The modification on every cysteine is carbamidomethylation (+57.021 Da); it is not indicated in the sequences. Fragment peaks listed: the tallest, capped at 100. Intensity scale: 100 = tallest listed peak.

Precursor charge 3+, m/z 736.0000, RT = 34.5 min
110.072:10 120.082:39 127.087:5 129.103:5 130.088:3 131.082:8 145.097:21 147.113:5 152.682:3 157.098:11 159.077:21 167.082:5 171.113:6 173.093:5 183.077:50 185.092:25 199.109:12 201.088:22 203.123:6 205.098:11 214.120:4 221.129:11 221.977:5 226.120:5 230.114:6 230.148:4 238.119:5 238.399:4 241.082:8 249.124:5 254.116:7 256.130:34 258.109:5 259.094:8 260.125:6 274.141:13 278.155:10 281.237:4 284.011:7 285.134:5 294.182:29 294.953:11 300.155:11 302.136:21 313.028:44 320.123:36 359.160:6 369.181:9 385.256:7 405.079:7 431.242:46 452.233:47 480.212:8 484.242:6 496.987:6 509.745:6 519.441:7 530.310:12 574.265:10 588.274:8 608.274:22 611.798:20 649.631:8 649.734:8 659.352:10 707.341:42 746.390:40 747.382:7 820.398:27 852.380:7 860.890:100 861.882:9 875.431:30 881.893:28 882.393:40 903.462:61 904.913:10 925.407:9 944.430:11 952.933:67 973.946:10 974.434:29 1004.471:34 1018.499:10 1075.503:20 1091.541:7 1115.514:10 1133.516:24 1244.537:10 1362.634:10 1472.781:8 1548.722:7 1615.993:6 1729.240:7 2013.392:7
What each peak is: {"y1 +K": 147.11, "y2 +F": 294.18, "y3 +H": 431.24, "y4 +V": 530.31, "y5 +E": 659.35, "y6 +S": 746.39, "y7 +E": 875.43, "y8 +E": 1004.47, "y9 +E": 1133.52, "y11 +TQ": 1362.63, "y15 2+": 860.89, "y17 2+ +PS": 952.93, "b2 +[Acetyl]-SA": 201.09, "b3 +T": 302.14, "y1-H2O": 129.10, "y1-NH3": 130.09, "y9-H2O": 1115.51, "y10-NH3": 1244.54, "y15-NH3 2+": 852.38, "b2-H2O": 183.08, "a2": 173.09, "a3": 274.14, "int TQE": 359.16, "int PSPS": 369.18, "Imm-H": 110.07, "Imm-F": 120.08}
Call: [Acetyl]-SATPSPSSSTQEEESEVHFK (prob. 0.99)
Modified residues: acetylation on the N-terminus | Molecular formula: C92H140N24O39 | Monoisotopic mass: 2204.9710 Da | Protein: TOX high mobility group box family member 2 (TOX2, Q96NM4) | Protein positions: 207-226 | Protein's organism: Homo sapiens | Neutral mass: 2204.978 Da | Residues the ladder does not order: S1-A2, P4-S5, P6-S9, T10-Q11

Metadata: Material from Homo sapiens was analysed. The peptides come from proteins digested with trypsin. The fragmentation method was HCD.